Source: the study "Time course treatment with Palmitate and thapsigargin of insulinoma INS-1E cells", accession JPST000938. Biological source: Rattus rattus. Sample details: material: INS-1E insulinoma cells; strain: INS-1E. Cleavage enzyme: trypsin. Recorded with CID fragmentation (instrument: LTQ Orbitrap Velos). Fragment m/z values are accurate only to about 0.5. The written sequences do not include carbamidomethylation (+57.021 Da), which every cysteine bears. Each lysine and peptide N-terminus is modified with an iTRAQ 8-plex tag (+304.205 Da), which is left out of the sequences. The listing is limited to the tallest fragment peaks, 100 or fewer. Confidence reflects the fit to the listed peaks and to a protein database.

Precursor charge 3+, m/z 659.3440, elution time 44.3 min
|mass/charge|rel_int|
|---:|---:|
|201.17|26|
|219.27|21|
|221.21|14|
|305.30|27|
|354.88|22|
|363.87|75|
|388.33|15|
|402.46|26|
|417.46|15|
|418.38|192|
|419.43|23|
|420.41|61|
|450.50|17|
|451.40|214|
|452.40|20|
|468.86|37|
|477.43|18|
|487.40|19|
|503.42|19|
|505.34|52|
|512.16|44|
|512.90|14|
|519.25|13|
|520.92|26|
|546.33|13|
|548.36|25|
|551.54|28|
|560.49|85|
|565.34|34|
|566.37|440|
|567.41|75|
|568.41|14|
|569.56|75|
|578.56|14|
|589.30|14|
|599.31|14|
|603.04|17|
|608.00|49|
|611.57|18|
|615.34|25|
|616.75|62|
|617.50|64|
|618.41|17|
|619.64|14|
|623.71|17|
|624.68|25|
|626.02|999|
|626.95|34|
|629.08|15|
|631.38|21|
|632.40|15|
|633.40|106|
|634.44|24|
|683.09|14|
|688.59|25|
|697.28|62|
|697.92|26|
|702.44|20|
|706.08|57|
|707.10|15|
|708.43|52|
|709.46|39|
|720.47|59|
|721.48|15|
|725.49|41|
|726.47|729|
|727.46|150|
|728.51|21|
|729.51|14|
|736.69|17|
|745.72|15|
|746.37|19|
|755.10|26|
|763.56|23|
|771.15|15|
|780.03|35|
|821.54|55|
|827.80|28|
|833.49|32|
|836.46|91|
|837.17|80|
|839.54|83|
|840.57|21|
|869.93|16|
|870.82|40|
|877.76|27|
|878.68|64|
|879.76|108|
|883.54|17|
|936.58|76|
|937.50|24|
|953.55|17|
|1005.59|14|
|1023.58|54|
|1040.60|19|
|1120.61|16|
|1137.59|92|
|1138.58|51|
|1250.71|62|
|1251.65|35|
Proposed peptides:
  LSQSTDSNLCDK (99%)
Modifications: only the fixed ones
Mass error: -2.0 ppm
Explained intensity: 64%
Bonds covered: 10 of 11
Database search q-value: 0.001
Source protein: Armadillo repeat-containing protein 8 (Armc8, F1M943)
Protein positions: 652-663
Identified fragments: 418.38 b1; 419.43 b1 isotope; 451.40 y1; 452.40 y1 isotope; 468.86 b6++; 505.34 b2; 520.92 y6++; 548.36 y2-H2O; 560.49 b8-H2O++; 566.37 y2; 567.41 y2 isotope; 626.02 b9++; 633.40 b3; 634.44 b3 isotope; 706.08 b10++; 708.43 y3-H2O; 720.47 b4; 721.48 b4 isotope; 726.47 y3; 727.46 y3 isotope; 763.56 b11++; 780.03 y11++; 839.54 y4; 840.57 y4 isotope; 1023.58 b7; 1040.60 y6; 1137.59 b8; 1250.71 b9; 1251.65 b9 isotope